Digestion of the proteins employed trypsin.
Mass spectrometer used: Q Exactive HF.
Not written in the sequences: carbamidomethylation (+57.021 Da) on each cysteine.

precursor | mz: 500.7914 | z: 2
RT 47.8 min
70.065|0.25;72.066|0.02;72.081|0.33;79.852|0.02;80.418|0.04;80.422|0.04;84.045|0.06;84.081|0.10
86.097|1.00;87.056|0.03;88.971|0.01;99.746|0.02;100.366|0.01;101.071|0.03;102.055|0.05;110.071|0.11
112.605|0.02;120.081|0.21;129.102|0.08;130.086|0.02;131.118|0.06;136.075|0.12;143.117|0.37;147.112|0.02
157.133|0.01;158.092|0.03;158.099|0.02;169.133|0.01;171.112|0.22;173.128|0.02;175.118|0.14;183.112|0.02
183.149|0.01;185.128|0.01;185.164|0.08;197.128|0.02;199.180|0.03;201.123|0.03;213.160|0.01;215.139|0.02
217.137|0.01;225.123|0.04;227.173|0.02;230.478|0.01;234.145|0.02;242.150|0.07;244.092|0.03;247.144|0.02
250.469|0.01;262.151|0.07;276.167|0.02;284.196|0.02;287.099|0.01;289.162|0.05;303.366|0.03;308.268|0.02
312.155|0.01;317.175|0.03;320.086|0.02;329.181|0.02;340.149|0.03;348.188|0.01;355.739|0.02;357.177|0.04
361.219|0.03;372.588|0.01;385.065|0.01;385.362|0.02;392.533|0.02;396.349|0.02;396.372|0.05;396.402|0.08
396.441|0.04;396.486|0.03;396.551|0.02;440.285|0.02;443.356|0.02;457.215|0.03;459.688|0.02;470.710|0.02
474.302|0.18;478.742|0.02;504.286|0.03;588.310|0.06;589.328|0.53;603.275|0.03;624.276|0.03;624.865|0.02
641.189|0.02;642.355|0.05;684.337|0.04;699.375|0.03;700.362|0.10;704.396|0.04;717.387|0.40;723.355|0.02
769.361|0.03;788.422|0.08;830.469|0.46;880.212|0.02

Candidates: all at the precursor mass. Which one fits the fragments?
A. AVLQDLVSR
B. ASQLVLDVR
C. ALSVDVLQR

A; AVLQDLVSR. b and y ions matched to peaks: 9 for A, 1 for B and 2 for C.

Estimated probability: 0.99
Ion assignments: imm(V) at 72.08, imm(Q-NH3) at 84.05, imm(L/I) at 86.10, imm(Q) at 101.07, a2 at 143.12, y1-NH3 at 158.09, b2 at 171.11, y1 at 175.12, int. VL-CO at 185.16, int. VL at 213.16, int. LQ at 242.15, int. QD at 244.09, y2 at 262.15, b3 at 284.20, int. LQD at 357.18, y3 at 361.22, y4 at 474.30, y5 at 589.33, y6-H2O at 699.38, y6-NH3 at 700.36, y6 at 717.39, y7 at 830.47